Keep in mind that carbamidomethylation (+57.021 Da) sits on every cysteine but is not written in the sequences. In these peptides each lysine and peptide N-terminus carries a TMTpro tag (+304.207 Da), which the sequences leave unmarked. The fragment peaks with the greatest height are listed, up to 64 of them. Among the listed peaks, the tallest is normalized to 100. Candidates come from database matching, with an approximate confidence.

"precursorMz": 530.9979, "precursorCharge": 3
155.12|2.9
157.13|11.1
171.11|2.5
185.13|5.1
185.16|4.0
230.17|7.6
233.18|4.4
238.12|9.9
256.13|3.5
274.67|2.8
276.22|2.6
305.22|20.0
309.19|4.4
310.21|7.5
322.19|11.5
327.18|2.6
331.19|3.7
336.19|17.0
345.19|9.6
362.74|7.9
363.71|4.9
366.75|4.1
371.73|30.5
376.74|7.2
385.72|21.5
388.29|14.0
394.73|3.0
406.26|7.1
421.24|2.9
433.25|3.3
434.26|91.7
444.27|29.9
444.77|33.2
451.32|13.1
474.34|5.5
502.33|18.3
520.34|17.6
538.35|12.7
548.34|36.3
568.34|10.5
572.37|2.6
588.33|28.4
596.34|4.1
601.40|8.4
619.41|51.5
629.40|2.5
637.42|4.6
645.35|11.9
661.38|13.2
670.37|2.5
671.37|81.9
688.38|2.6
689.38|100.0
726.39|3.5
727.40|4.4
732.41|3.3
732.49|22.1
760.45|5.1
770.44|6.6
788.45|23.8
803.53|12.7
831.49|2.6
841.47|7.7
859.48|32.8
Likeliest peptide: unidentified
Neutral mass: 1589.972 Da

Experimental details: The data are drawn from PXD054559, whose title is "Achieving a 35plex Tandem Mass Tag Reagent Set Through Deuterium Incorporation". The sample was sourced from Homo sapiens. Sample details: material: cells. Digested with trypsin. How were the ions fragmented? By HCD.